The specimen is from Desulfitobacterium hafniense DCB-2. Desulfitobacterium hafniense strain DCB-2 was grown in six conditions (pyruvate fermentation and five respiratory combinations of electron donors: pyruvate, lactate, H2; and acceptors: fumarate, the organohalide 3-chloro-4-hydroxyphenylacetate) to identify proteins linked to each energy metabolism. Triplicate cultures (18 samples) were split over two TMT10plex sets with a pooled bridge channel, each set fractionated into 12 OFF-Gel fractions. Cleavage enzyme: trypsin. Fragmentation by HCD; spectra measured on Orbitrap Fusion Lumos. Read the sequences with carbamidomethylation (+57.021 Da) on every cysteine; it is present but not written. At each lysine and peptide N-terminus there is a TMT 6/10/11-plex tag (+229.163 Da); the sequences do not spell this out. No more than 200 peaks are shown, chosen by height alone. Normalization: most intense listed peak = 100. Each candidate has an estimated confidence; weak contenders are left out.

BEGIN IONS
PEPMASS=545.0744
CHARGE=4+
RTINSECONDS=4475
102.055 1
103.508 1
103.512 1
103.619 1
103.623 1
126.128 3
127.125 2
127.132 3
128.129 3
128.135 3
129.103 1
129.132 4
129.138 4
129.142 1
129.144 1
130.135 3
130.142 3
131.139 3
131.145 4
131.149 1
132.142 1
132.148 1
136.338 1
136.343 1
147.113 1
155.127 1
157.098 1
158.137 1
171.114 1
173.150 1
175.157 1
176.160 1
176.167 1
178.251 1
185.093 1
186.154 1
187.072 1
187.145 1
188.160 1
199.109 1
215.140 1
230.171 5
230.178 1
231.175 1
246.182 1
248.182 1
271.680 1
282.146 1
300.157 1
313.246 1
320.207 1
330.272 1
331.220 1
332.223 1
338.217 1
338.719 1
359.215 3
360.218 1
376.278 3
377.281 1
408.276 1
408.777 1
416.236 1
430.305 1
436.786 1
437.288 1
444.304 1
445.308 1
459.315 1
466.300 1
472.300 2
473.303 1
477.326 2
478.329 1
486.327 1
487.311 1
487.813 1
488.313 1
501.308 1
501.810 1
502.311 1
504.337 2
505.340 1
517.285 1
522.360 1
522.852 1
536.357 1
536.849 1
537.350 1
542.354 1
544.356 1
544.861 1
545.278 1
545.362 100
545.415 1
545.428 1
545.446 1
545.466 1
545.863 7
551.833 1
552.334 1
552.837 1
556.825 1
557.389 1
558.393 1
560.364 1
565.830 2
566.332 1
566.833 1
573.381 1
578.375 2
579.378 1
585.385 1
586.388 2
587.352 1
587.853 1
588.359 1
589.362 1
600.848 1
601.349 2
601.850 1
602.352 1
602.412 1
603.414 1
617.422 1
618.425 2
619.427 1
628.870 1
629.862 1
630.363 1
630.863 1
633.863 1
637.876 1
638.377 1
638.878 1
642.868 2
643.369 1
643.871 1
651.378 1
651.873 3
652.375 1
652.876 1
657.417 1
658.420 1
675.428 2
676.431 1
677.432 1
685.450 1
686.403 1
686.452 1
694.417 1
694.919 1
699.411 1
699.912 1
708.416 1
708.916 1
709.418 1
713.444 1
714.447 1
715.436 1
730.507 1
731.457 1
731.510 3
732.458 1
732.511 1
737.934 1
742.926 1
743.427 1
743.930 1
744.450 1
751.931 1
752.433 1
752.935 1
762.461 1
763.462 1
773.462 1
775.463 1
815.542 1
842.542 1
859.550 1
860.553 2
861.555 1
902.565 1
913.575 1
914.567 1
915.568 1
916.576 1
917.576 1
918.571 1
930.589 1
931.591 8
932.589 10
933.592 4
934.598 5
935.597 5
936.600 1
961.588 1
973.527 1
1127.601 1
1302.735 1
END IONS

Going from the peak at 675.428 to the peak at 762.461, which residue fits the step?
The residue mass of serine (S) is 87.032, which matches the gap of 87.033.

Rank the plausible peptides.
{"LKDGEEATLSPTTK": "99%"}

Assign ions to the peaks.
102.055 Imm-E; 126.128 tag reporter; 127.125 tag reporter; 127.132 tag reporter; 128.129 tag reporter; 128.135 tag reporter; 129.132 tag reporter; 129.138 tag reporter; 129.142 tag reporter; 129.144 tag reporter; 130.135 tag reporter; 130.142 tag reporter; 131.139 tag reporter; 131.145 tag reporter; 131.149 tag reporter; 132.142 tag reporter isotope; 132.148 tag reporter isotope; 230.171 whole tag; 231.175 whole tag isotope; 282.146 int(PTT-H2O); 300.157 int(PTT); 338.217 y4^2; 338.719 y4^2 isotope; 376.278 y1; 377.281 y1 isotope; 408.276 b3^2; 408.777 b3^2 isotope; 436.786 b4^2; 437.288 b4^2 isotope; 459.315 y2-H2O; 477.326 y2; 478.329 y2 isotope; 501.308 b5^2; 501.810 b5^2 isotope; 502.311 b5^2 2nd isotope; 556.825 b6-H2O^2; 560.364 y3-H2O; 565.830 b6^2; 566.332 b6^2 isotope; 566.833 b6^2 2nd isotope; 578.375 y3; 579.378 y3 isotope; 601.349 b7^2; 601.850 b7^2 isotope; 602.352 b7^2 2nd isotope; 642.868 b8-H2O^2; 643.369 b8-H2O^2 isotope; 643.871 b8-H2O^2 2nd isotope; 651.873 b8^2; 652.375 b8^2 isotope; 652.876 b8^2 2nd isotope; 657.417 y4-H2O; 658.420 y4-H2O isotope; 675.428 y4; 676.431 y4 isotope; 677.432 y4 2nd isotope; 699.411 b9-H2O^2; 699.912 b9-H2O^2 isotope; 708.416 b9^2; 708.916 b9^2 isotope; 709.418 b9^2 2nd isotope; 742.926 b10-H2O^2; 743.427 b10-H2O^2 isotope; 743.930 b10-H2O^2 2nd isotope; 744.450 y5-H2O; 751.931 b10^2; 752.433 b10^2 isotope; 752.935 b10^2 2nd isotope; 762.461 y5; 763.462 y5 isotope; 815.542 b3; 1302.735 b8

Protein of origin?
Carboxyl-terminal protease (Dhaf_4739, B8FYY2), residues 364 to 377.

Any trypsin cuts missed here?
1 found, after K2.

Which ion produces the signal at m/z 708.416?
The signal at m/z 708.416 is annotated b9^2: the first 9 residues (LKDGEEATL), charge 2+.

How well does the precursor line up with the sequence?
From the calculated m/z, 545.0713, an error of +5.8 ppm follows.